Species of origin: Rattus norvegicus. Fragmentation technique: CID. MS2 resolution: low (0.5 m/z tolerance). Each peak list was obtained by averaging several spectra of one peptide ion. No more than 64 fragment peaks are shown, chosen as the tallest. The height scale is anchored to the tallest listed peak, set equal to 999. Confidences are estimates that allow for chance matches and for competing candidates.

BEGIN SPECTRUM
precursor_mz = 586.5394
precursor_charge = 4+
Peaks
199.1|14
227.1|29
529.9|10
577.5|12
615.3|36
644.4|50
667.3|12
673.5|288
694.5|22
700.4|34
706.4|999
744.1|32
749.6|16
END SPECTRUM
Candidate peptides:
- ILVSSSRPQSPDHMSDASVSSR (very likely)
Modified residues: none | Elemental formula: C95H159N31O36S | Calculated monoisotopic mass: 2342.1285 Da | Intensity explained: 90% | Backbone bonds with an ion: 4 of 21 | Order taken from the database: S6-R22
Explained peaks: 706.4: y20+++; 673.5: y19+++; 644.4: y18+++; 615.3: y17+++; 227.1: b2